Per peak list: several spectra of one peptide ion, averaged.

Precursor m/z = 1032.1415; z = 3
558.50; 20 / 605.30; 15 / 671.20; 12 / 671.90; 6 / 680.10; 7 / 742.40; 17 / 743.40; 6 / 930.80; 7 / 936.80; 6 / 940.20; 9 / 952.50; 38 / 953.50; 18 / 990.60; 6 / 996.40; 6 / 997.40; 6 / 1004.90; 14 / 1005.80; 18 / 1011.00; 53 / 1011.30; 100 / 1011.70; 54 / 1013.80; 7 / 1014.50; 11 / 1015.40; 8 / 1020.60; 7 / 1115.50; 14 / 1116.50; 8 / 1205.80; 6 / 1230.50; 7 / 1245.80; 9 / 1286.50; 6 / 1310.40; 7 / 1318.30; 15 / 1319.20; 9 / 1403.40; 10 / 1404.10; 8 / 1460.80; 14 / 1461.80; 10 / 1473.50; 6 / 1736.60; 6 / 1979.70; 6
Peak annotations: 605.30 y(5) | 742.40 y(6) | 952.50 y(8) | 1115.50 y(9) | 558.50 y(9)++ | 1230.50 y(10) | 680.10 y(11)++ | 1473.50 y(12) | 940.20 y(15)++ | 997.40 y(16)++ | 1205.80 y(20)++ | 1318.30 y(22)++ | 1404.10 y(24)++ | 936.80 y(24)+++ | 1736.60 b(15) | 1979.70 b(17) | 990.60 b(17)++ | 1245.80 b(21)++ | 1403.40 b(24)++ | 1460.80 b(25)++ | 743.40 y(6) isotope | 953.50 y(8) isotope | 1116.50 y(9) isotope
First choice: WTTAPKPTM[+15.9949]ADELYDQDYPIHSVEDR, high, 99%
Modified residues: oxidation on M9; Chemical formula: C136H200N34O47S; Monoisotopic mass: 3093.4026 Da; Share of listed intensity explained: 43%; Residues whose order the peaks leave open: W1-T2, T3-A4, P5-K6, P7-A10, E12-Y14, P19-I20, S22-E24

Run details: The sample was obtained from Rattus norvegicus. Fragmented by CID. The fragment scans are low resolution (about ±0.5 m/z).